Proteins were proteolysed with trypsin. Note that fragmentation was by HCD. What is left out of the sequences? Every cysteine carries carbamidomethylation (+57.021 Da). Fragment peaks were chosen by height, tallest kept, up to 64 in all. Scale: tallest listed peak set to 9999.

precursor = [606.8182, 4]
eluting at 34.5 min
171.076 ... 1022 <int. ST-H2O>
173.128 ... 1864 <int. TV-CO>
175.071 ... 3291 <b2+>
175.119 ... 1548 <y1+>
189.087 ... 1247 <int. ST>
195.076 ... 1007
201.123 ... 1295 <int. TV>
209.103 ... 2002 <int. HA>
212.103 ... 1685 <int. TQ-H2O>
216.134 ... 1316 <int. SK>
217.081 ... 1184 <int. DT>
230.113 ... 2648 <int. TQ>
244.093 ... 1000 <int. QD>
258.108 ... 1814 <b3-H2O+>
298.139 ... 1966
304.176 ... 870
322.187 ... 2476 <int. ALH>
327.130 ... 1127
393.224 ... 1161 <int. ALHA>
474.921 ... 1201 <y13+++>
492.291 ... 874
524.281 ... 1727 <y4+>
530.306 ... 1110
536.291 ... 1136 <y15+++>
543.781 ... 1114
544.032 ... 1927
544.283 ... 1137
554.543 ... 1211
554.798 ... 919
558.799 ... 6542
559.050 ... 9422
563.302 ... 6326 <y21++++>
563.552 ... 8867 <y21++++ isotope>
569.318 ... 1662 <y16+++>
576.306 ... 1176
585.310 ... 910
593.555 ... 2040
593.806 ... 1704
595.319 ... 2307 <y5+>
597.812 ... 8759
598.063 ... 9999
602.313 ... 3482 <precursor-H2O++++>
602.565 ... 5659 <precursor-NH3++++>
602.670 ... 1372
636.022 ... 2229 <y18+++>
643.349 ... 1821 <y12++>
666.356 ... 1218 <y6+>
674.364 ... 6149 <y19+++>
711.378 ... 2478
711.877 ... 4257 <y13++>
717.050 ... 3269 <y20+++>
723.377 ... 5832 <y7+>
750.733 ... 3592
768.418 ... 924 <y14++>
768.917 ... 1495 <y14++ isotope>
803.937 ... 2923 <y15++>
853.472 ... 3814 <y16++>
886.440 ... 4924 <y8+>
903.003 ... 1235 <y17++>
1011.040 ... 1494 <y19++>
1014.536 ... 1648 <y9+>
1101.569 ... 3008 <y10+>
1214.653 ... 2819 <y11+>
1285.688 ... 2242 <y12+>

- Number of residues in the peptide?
  Number of residues: 23.

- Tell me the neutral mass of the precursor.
  Neutral mass: 2423.244 Da; formula: (m/z − 1.00728) × 4.

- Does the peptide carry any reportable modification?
  No modification to report.

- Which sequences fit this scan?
  SSTQDTVVALHALSKYGAATFTR
Confidence in the match: 99%